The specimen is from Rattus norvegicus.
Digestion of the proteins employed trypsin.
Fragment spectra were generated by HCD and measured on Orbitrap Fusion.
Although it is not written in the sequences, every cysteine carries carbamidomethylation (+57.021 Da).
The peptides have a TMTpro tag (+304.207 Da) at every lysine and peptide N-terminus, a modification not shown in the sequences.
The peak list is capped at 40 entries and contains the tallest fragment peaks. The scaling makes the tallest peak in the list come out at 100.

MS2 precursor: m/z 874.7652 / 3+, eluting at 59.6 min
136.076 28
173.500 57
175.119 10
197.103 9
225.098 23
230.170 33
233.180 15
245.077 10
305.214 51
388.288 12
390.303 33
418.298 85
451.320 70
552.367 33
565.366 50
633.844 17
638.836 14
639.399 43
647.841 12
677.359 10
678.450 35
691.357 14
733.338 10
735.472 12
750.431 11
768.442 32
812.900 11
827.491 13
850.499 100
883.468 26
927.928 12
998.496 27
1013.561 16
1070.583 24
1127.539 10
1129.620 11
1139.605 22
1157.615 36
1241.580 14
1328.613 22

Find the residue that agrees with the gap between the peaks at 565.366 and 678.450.
Gap 113.084: leucine or isoleucine (L/I), residue mass 113.084.

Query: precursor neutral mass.
2621.274 Da [(m/z − 1.00728) × 3].

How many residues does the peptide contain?
Residue count: 18.

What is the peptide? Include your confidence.
IFLGDYGSHSNEDDESTK
Chance of being right: 0.99
Lower-ranked matches: n/a

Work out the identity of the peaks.
- 136.076: imm. Y
- 197.103: internal SH-CO
- 225.098: internal SH
- 245.077: internal ED
- 305.214: intact tag
- 390.303: a1
- 418.298: b1
- 451.320: y1
- 552.367: y2
- 565.366: b2
- 638.836: b9-H2O^2
- 639.399: y3
- 647.841: b9^2
- 678.450: b3
- 691.357: b10^2
- 733.338: y10^2
- 735.472: b4
- 750.431: y4-H2O
- 768.442: y4
- 812.900: b12^2
- 850.499: b5
- 883.468: y5
- 927.928: b14^2
- 998.496: y6
- 1013.561: b6
- 1070.583: b7
- 1127.539: y7
- 1129.620: a8
- 1139.605: b8-H2O
- 1157.615: b8
- 1241.580: y8
- 1328.613: y9

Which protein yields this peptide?
Cholesterol transporter ABCA5 (Abca5, Q8CF82), residues 1357 to 1374.

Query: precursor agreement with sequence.
Error -0.2 ppm vs. calculated m/z 874.7654.

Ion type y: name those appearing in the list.
y1, y2, y3, y4, y5, y6, y7, y8, y9 and y10.

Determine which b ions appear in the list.
b1, b2, b3, b4, b5, b6, b7, b8, b9, b10, b12 and b14.